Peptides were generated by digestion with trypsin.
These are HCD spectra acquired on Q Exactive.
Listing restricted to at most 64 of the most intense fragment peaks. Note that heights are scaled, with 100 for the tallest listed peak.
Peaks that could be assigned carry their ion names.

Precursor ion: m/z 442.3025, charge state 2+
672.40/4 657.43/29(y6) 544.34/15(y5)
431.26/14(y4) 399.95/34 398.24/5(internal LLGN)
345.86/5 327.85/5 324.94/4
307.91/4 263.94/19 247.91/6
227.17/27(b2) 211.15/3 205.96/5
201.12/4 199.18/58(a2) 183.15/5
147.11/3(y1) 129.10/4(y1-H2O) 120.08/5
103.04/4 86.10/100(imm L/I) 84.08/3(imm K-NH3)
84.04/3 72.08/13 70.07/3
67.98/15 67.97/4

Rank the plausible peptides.
* LLLLGNIK (high)

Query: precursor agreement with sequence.
By calculation the m/z is 442.3024, which means an error of +0.2 ppm.

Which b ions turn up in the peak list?
b2.

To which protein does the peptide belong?
Putative protease AXL1 (AXL1, P40851), residues 520 to 527.

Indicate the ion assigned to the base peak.
Peak m/z 86.10 -> imm L/I: the immonium ion of leucine or isoleucine.